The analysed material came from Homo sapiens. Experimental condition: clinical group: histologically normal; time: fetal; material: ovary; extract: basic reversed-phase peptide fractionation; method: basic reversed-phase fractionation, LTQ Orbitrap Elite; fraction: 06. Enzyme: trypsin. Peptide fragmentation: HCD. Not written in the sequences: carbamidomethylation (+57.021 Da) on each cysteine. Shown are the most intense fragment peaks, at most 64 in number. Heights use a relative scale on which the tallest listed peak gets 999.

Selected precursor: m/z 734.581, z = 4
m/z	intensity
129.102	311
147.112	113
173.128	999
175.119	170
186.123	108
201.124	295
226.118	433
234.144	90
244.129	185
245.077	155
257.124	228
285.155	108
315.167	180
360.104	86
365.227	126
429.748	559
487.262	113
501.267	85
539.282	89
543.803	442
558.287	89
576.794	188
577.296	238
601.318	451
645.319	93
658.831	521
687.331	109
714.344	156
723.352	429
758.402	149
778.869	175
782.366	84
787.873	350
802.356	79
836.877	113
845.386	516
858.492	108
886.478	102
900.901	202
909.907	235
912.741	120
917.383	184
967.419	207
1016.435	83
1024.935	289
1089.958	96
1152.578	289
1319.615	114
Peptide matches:
1. SLGKDGSLEDDEDEEDDLDEGVGGKRR: near certain
Calculated monoisotopic mass: 2934.2963 Da | Intensity explained: 70% | Bonds covered: 18 of 26 | Measured neutral mass: 2934.295 Da
Labelled peaks:
173.128 → a2
429.748 → y8^2
658.831 → y12^2
845.386 → y15^2
601.318 → y11^2
543.803 → y10^2
723.352 → y13^2
787.873 → y14^2
201.124 → b2
1024.935 → y18^2
909.907 → y16^2
967.419 → y17^2
900.901 → y16-H2O^2
244.129 → internal-KD
778.869 → y14-H2O^2
175.119 → y1
714.344 → y13-H2O^2
245.077 → internal-ED
758.402 → b8
365.227 → y7^2
836.877 → y15-NH3^2
487.262 → y9^2
186.123 → internal-GK
858.492 → y8
645.319 → b7
558.287 → b6
360.104 → internal-EDD
501.267 → b5